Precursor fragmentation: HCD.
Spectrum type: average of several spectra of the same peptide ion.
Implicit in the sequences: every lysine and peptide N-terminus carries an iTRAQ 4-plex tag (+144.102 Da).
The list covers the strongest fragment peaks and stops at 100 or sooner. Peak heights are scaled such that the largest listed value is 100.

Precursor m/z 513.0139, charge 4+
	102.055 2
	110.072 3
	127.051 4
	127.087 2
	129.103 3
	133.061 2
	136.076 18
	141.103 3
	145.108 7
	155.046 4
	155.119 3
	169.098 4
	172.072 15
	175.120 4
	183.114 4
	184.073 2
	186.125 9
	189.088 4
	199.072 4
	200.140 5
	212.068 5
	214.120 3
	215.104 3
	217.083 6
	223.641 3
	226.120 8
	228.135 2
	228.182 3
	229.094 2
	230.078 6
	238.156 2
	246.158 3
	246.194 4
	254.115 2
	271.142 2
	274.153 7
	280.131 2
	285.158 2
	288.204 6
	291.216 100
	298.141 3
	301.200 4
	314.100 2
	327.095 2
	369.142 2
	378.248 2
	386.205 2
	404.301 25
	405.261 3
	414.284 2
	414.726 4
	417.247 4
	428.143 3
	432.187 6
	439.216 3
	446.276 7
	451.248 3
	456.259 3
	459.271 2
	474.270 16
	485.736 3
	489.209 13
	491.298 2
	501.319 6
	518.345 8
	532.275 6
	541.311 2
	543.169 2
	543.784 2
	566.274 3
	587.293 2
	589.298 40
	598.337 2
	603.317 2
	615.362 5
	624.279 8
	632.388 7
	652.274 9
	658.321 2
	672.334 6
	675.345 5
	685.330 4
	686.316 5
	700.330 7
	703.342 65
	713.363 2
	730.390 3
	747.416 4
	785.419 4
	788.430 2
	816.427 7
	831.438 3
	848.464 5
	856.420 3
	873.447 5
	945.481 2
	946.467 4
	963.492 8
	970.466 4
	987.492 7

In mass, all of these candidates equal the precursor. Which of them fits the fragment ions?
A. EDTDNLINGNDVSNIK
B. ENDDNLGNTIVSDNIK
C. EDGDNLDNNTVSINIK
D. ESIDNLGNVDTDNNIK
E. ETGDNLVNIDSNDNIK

Answer: D, ESIDNLGNVDTDNNIK. Matching b and y ions: 5 for A, 5 for B, 4 for C, 14 for D and 7 for E.

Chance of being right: 99%
Labelled peaks:
291.216,y1
703.342,b5
589.298,b4
404.301,y2
474.270,b3
172.072,GN internal
186.125,NV-CO internal
518.345,y3
963.492,y7
816.427,b6
987.492,b8
632.388,y4
274.153,b1
145.108,tag ion
446.276,a3
217.083,DT internal
501.319,y3-NH3
230.078,DN internal
200.140,NL-CO internal
873.447,b7
615.362,y4-NH3
848.464,y6
675.345,a5
686.316,b5-NH3
946.467,y7-NH3
685.330,b5-H2O
199.072,DT-H2O internal
747.416,y5
970.466,b8-NH3
189.088,DT-CO internal
456.259,b3-H2O
831.438,y6-NH3
730.390,y5-NH3
214.120,NV internal
215.104,VD internal
246.158,a1
856.420,b7-NH3
229.094,NN internal
271.142,GNV internal
228.135,NL internal
102.055,immonium E
788.430,a6
945.481,y7-H2O
285.158,NLG internal